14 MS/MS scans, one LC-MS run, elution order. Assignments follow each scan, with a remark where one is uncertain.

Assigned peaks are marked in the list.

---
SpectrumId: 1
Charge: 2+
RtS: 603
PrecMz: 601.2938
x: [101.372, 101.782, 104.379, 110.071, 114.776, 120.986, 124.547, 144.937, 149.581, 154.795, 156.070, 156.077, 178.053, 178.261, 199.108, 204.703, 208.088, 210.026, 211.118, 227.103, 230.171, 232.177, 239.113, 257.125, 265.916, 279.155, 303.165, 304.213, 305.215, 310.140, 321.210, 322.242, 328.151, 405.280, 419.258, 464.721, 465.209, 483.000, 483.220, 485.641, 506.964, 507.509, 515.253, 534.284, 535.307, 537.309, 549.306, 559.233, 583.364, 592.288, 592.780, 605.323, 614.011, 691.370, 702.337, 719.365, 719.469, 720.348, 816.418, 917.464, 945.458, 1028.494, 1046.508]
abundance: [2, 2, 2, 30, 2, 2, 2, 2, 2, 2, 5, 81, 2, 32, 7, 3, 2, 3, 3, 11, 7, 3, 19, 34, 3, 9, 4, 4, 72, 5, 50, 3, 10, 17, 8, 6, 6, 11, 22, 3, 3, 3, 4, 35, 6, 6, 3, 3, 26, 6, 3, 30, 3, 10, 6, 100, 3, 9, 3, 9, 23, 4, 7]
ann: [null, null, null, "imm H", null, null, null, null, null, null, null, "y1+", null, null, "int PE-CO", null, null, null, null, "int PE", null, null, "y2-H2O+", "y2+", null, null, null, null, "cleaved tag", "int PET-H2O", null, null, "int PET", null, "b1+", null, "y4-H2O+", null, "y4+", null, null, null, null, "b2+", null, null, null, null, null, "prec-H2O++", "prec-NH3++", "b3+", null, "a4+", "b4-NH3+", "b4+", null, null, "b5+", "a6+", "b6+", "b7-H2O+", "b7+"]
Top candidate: [TMTpro]-NDANPETH - firm
Organism: Mus musculus
Precursor neutral mass: 1200.573 Da
Residues whose order the peaks leave open: none

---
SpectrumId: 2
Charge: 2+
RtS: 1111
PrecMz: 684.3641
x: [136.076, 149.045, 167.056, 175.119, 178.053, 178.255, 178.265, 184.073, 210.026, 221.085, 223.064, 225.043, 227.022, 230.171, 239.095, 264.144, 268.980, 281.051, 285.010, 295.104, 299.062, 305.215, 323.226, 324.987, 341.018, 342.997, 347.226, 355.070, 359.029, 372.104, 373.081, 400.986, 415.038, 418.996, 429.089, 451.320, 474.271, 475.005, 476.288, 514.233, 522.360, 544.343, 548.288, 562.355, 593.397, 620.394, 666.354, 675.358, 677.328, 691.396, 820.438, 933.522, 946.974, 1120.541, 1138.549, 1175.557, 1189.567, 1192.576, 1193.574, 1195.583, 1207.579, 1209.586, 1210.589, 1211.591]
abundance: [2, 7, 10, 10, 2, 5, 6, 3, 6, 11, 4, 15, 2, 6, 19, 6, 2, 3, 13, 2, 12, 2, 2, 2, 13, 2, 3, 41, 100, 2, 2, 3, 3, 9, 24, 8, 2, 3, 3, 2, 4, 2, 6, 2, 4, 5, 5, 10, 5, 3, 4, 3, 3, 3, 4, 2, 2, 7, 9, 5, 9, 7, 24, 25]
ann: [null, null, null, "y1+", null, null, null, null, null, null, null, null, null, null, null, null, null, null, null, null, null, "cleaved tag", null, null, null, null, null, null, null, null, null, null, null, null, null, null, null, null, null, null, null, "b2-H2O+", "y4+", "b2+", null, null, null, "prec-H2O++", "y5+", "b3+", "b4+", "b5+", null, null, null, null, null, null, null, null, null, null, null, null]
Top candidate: EK[TMTpro]EELMER - fair
Precursor neutral mass: 1366.714 Da

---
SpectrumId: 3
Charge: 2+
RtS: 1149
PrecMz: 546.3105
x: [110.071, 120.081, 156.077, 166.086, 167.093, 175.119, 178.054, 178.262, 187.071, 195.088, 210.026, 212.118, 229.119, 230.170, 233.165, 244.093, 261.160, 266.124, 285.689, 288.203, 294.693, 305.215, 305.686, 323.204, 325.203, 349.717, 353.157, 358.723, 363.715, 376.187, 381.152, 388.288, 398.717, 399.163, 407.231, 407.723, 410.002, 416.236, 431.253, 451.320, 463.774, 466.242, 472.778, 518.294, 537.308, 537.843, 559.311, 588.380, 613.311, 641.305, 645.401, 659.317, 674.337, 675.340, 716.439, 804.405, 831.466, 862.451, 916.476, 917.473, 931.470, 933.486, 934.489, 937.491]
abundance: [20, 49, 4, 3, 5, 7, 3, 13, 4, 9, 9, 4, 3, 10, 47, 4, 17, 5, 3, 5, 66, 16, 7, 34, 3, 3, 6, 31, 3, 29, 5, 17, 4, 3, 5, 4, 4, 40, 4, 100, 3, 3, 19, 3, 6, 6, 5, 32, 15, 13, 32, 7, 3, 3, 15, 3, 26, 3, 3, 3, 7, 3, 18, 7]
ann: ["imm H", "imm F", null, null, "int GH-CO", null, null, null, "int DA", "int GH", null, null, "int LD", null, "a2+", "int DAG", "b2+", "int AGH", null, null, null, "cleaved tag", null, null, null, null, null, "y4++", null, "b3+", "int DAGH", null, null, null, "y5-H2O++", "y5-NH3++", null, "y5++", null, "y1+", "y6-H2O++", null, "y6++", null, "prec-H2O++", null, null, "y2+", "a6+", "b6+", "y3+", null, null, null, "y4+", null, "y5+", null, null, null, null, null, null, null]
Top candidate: FLDAGHK[TMTpro] - firm
Organism: Mus musculus
Precursor neutral mass: 1090.606 Da
Residues whose order the peaks leave open: none

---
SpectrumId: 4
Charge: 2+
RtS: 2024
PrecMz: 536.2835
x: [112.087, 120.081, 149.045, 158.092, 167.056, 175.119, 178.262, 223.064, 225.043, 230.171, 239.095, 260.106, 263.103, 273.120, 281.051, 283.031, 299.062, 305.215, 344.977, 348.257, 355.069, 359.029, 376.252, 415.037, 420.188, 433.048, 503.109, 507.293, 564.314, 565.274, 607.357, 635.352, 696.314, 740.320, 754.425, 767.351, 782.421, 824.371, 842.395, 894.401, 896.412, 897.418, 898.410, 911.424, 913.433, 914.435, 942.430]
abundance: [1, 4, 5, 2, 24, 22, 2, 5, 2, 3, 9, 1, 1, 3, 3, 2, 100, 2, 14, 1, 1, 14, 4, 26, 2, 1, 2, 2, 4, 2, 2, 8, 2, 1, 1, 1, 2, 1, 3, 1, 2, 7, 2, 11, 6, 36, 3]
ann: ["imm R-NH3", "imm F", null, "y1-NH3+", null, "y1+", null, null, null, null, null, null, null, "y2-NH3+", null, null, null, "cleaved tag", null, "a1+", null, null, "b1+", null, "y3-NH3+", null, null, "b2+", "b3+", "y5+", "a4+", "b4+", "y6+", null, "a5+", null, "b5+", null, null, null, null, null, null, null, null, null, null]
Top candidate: [TMTpro]-AMGAFDR - firm
Organism: Mus musculus
Precursor neutral mass: 1070.552 Da
Residues whose order the peaks leave open: none

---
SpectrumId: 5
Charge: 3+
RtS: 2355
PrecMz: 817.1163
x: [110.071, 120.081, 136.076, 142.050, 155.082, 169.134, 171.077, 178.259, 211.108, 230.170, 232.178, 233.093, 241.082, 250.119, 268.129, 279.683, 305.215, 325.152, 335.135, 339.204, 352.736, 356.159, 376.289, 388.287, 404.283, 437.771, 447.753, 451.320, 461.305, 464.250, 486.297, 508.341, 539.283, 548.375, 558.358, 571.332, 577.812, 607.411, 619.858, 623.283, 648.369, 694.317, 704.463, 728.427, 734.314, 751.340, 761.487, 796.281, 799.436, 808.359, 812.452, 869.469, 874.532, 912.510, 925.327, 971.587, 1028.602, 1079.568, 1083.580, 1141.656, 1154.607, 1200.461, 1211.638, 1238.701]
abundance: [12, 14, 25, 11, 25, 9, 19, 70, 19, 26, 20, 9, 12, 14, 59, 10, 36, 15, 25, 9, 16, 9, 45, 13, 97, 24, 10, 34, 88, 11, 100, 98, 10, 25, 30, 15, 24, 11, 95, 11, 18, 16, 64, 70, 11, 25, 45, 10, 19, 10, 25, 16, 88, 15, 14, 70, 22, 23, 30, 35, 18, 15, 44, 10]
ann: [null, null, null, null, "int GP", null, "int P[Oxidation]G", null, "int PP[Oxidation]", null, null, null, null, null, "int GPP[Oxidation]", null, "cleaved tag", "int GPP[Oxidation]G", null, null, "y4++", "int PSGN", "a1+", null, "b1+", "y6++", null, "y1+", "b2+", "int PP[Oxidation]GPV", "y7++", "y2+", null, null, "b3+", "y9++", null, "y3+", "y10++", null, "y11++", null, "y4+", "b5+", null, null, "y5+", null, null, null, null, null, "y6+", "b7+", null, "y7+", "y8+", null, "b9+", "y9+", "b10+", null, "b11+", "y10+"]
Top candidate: [TMTpro]-VGPP[Oxidation]GPSGNAGPP[Oxidation]GPP[Oxidation]GPVGK[TMTpro] - fair
Precursor neutral mass: 2448.327 Da

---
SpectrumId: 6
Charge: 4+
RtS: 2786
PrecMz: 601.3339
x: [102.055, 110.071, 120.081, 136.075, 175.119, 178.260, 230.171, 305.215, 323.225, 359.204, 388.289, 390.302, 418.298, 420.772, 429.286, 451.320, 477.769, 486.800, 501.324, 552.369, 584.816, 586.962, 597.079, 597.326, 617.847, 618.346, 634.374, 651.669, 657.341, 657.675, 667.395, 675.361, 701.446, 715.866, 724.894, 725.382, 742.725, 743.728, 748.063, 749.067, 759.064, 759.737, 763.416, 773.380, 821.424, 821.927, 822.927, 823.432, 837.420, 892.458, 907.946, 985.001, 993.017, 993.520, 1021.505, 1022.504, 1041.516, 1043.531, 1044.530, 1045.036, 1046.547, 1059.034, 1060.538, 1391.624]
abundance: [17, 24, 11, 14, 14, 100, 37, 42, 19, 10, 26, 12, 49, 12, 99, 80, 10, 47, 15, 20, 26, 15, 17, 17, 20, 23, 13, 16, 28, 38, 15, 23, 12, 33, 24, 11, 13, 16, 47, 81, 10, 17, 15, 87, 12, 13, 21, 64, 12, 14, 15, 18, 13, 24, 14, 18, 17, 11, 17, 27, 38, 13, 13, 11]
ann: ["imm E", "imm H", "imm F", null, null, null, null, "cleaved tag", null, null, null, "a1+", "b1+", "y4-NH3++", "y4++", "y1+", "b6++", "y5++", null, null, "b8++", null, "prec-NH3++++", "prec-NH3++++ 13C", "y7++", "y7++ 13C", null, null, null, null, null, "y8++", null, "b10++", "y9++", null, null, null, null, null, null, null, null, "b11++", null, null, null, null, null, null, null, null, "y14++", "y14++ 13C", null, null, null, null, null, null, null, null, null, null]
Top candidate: [TMTpro]-IPD[Dehydrated]GERVDFDDIHRK[TMTpro] - tentative; [TMTpro]-IPDGE[Dehydrated]RVDFDDIHRK[TMTpro] - speculative
The fragments leave the site open.
Organism: Mus musculus
Precursor neutral mass: 2401.306 Da

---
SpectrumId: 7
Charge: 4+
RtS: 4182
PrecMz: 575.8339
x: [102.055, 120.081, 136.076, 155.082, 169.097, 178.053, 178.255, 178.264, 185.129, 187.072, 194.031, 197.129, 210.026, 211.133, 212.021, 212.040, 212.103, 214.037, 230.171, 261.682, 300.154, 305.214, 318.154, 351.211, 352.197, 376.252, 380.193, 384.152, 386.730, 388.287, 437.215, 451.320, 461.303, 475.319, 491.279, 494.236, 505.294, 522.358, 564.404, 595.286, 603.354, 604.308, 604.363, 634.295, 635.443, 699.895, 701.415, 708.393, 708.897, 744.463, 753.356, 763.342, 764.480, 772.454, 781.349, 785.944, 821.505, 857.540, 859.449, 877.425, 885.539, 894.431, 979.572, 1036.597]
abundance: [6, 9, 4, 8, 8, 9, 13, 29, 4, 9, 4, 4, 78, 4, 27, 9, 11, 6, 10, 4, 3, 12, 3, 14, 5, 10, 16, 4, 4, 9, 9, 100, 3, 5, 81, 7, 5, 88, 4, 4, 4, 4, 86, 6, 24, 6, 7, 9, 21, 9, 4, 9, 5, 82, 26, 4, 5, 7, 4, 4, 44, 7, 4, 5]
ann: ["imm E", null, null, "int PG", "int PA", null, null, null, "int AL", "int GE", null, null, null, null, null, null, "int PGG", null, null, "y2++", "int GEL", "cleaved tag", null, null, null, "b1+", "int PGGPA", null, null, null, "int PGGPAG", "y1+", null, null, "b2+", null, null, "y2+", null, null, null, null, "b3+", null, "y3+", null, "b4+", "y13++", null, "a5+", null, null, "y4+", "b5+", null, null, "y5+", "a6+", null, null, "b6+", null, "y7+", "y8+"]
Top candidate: [TMTpro]-ADLPALPGGPAGGTGELAK[TMTpro] - firm
Organism: Mus musculus
Precursor neutral mass: 2299.306 Da
Residues whose order the peaks leave open: P7-A11, G13-T14

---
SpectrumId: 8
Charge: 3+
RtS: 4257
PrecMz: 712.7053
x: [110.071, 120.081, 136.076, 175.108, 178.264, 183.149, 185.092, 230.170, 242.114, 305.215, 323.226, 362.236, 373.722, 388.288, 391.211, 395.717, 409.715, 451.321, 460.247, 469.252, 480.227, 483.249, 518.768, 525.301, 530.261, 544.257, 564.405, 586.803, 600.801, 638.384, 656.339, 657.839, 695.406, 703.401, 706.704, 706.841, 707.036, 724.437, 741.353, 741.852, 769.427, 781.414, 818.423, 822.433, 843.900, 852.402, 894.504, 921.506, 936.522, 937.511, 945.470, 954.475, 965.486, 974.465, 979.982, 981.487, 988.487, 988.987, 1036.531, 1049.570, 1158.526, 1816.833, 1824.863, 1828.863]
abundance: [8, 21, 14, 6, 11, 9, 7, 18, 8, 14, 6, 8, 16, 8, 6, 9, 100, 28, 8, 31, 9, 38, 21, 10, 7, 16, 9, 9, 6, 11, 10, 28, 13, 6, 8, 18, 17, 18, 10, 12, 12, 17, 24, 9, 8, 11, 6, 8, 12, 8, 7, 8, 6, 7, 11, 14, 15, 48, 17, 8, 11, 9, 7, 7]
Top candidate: unassigned
Precursor neutral mass: 2135.094 Da

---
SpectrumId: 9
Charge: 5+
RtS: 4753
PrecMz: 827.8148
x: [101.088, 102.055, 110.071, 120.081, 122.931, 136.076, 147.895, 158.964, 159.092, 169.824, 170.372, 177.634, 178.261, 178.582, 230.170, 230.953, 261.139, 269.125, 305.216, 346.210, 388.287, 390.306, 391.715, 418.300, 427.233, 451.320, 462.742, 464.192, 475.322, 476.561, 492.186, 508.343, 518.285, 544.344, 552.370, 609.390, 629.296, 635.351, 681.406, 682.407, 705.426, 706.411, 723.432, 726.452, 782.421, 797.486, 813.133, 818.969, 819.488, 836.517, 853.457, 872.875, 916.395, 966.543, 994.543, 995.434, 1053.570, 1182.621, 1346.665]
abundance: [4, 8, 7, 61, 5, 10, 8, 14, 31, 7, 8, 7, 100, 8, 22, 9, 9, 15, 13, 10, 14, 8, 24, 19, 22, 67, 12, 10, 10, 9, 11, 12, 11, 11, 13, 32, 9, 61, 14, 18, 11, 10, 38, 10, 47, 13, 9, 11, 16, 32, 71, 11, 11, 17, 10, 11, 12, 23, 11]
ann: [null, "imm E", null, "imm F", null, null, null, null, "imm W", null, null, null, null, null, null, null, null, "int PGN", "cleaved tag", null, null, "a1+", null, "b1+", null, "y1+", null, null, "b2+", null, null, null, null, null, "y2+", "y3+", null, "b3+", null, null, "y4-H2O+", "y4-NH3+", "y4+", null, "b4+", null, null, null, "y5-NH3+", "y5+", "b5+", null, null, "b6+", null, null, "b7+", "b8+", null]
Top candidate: [TMTpro]-IGC[Carbamidomethyl]FALSEPGNGSDAGAASTTAREEGDSWVLNGTK[TMTpro] with an M+1 precursor - fair; [TMTpro]-IGC[Carbamidomethyl]FALSEPGN[Deamidated]GSDAGAASTTAREEGDSWVLNGTK[TMTpro] - speculative
The 1 Da shift has two readings: isotope or deamidation.
Organism: Mus musculus
Precursor neutral mass: 4134.038 Da (M+1 peak)

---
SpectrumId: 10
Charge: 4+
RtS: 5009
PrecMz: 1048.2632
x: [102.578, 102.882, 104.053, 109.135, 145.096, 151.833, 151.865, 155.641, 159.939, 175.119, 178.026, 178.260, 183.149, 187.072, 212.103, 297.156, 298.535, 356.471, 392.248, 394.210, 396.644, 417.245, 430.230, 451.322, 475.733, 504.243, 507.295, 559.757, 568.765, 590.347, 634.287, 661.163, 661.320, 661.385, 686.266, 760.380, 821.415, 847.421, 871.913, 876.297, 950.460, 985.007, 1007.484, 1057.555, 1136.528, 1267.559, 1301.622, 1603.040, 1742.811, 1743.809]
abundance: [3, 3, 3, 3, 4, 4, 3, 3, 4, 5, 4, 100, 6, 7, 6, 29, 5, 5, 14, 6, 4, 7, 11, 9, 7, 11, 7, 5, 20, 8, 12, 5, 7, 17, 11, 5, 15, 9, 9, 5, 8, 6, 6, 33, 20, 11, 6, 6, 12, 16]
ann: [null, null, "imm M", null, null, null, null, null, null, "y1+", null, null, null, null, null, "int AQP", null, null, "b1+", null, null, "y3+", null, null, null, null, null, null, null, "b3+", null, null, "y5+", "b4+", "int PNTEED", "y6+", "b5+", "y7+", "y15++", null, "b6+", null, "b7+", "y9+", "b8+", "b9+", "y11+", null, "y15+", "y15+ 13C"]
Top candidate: [TMTpro]-SPTAC[Carbamidomethyl]EGEMVATEGSLP[Oxidation]AQPIPNTEEDPLSVEDLER with an M+1 precursor - tentative; [TMTpro]-SPTAC[Carbamidomethyl]EGEMVATEGSLPAQP[Oxidation]IPNTEEDPLSVEDLER with an M+1 precursor - tentative
The fragments leave the site open.
Organism: Mus musculus
Precursor neutral mass: 4189.024 Da (M+1 peak)

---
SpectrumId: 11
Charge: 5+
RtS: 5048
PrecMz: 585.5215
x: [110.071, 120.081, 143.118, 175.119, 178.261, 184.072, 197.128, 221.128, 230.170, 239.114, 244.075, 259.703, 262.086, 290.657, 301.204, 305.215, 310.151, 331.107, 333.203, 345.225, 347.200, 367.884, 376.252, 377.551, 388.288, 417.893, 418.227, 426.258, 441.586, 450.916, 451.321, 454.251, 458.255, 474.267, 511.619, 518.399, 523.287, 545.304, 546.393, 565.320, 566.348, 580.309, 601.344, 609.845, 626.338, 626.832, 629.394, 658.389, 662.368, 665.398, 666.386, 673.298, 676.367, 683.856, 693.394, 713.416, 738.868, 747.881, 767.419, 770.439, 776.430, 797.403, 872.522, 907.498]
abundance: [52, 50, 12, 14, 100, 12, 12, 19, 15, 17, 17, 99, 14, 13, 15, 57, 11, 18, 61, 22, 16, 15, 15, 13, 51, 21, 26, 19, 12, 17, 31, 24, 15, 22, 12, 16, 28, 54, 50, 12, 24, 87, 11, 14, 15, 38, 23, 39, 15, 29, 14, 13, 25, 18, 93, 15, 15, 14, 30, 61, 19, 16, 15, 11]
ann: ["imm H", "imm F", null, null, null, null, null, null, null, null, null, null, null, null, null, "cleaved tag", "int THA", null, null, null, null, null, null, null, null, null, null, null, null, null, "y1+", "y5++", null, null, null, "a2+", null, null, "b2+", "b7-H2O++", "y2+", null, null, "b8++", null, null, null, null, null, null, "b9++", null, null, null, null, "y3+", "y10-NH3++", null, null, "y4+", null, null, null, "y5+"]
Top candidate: K[TMTpro]LTFDTHALVQDLETHGFDK[TMTpro] - fair; [TMTpro]-KLTFDTHALVQDLETHGFDK[TMTpro] - speculative
The fragments leave the site open.
Organism: Mus musculus
Precursor neutral mass: 2922.571 Da

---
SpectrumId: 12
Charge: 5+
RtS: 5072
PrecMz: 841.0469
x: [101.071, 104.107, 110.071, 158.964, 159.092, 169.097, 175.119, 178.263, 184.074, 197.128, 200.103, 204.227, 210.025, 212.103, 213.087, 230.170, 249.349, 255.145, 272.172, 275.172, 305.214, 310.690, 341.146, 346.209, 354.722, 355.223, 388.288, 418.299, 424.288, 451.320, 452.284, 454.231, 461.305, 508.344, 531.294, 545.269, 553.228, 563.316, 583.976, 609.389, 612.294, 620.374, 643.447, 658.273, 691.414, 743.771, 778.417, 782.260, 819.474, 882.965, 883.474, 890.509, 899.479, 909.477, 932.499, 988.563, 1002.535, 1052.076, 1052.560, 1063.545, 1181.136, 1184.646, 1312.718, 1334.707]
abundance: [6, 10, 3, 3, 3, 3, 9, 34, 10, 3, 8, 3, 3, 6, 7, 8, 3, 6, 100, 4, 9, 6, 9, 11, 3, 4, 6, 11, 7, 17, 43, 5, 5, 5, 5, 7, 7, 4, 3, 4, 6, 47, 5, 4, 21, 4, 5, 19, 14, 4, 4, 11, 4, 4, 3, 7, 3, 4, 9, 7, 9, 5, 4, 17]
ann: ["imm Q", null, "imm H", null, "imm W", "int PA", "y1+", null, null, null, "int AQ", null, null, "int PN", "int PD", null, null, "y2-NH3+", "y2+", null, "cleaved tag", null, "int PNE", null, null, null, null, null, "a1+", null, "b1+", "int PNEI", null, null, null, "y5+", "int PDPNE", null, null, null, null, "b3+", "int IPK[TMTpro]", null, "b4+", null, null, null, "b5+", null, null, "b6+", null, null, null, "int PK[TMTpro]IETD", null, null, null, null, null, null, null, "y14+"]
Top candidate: [TMTpro]-FPAAQAPDPNEIPK[TMTpro]IETDHWPGPPSLAAVGTDPR with an M+1 precursor - fair; [TMTpro]-FPAAQAPDPN[Deamidated]EIPK[TMTpro]IETDHWPGPPSLAAVGTDPR - speculative
The 1 Da shift has two readings: isotope or deamidation.
Organism: Mus musculus
Precursor neutral mass: 4200.198 Da (M+1 peak)

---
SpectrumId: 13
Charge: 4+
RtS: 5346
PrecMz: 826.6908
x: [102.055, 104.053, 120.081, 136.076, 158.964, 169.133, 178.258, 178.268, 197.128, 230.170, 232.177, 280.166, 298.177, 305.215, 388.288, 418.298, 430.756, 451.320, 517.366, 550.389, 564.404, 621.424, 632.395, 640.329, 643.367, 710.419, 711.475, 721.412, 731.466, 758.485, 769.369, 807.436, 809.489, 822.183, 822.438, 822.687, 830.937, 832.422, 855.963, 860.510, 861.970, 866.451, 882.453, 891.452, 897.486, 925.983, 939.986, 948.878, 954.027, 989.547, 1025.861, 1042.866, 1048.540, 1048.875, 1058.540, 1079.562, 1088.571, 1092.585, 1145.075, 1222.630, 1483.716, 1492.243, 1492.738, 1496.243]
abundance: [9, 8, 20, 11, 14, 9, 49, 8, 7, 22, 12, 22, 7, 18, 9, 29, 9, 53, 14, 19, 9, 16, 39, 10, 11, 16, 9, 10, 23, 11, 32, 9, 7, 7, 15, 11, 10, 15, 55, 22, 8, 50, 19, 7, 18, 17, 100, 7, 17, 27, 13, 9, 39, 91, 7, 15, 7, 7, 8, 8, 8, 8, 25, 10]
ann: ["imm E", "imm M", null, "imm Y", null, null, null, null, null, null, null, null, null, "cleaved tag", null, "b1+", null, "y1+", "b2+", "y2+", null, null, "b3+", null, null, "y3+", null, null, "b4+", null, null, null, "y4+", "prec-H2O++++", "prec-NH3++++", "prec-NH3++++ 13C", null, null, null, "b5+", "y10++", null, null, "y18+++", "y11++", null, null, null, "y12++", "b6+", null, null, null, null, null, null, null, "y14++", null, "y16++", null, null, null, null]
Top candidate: [TMTpro]-LVDVEEMNYLASK[TMTpro]GEGEVC[Carbamidomethyl]VK[TMTpro], carrying a sodium ion in place of a proton (+21.982 Da) at an undetermined site - good
Organism: Mus musculus
Precursor neutral mass: 3302.734 Da

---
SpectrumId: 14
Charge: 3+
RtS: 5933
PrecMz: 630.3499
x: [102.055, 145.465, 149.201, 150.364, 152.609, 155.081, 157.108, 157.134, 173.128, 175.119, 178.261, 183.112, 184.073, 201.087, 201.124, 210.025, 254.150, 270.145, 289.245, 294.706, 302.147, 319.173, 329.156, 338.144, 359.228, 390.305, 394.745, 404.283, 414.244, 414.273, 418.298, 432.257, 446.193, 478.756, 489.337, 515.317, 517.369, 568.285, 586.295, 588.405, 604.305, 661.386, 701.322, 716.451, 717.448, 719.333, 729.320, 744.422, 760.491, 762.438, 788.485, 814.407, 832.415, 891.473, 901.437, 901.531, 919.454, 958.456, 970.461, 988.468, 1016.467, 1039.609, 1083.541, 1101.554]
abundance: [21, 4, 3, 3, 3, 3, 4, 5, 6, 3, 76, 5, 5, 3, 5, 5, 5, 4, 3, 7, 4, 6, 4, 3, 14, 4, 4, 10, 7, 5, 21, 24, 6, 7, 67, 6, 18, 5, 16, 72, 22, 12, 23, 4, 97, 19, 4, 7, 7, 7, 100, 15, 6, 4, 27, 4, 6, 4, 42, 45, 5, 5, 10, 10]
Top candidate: unknown
Precursor neutral mass: 1888.028 Da

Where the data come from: The sample is from Mus musculus. Sample details: material: heart. Digested with trypsin. The instrument was Orbitrap Fusion Lumos, and the fragmentation method was HCD.